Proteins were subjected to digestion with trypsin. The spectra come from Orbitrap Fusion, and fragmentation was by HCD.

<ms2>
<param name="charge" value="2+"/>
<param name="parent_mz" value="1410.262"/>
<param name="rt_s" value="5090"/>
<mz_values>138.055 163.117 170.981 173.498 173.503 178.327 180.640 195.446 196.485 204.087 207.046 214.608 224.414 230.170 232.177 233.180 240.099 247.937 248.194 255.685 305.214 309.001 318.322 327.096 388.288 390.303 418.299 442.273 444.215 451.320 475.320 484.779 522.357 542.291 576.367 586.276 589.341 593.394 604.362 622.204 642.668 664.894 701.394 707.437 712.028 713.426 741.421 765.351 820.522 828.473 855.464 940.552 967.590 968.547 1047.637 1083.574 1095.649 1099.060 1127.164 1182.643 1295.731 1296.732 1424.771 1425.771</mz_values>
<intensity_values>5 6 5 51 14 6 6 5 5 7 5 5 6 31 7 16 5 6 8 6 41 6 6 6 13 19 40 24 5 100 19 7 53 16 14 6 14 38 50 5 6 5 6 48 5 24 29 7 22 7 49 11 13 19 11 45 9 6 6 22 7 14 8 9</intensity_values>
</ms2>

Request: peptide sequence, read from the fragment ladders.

Precursor at m/z 1410.262 and 2+, hence neutral mass 2818.509 Da.

y-ion series, C-terminus onward, starting at 19.018 (water plus a proton):
y1 451.320: +432.302 = K(+304.21)
y2 522.357: +71.037 = A
y3 593.394: +71.037 = A
y4 707.437: +114.043 = N
y5 820.522: +113.085 = L/I
y6 967.590: +147.068 = F
y7 1095.649: +128.059 = Q
How far from the last y ion to MH+? 1723.87 = a gap, not read here

With a proton (1.007) as the starting point, the b ladder from the N-terminus reads:
b1 418.299: +417.292 = L/I with the terminal +304.21
b2 475.320: +57.021 = G
b3 604.362: +129.042 = E
b4 741.421: +137.059 = H
b5 855.464: +114.043 = N
b6 968.547: +113.083 = L/I
b7 1083.574: +115.027 = D
b8 1182.643: +99.069 = V
b9 1295.731: +113.088 = L/I
b10 1424.771: +129.040 = E

From b 1424.771, y 1095.649 and the neutral mass: 300.10 = a gap, perhaps H + Y, or N + W

Result: [TMTpro]-LGEHNLDVLE{300.10}QFLNAAK[TMTpro], incomplete where a mass is shown. Each L may be isoleucine.

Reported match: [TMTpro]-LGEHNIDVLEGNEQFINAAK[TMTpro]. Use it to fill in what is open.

300.10: GNE, 300.107 by calculation
Total: 2818.511 Da calculated, 2818.509 Da from the precursor.

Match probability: 99%
Peak identities: 451.320 y1, 522.357 y2, 593.394 y3, 707.437 y4, 820.522 y5, 967.590 y6, 1095.649 y7, 418.299 b1, 475.320 b2, 604.362 b3, 741.421 b4, 855.464 b5, 968.547 b6, 1083.574 b7, 1182.643 b8, 1295.731 b9, 1424.771 b10, 390.303 a1, 576.367 a3, 713.426 a4, 940.552 a6, 305.214 cleaved tag, 1425.771 b10 M+1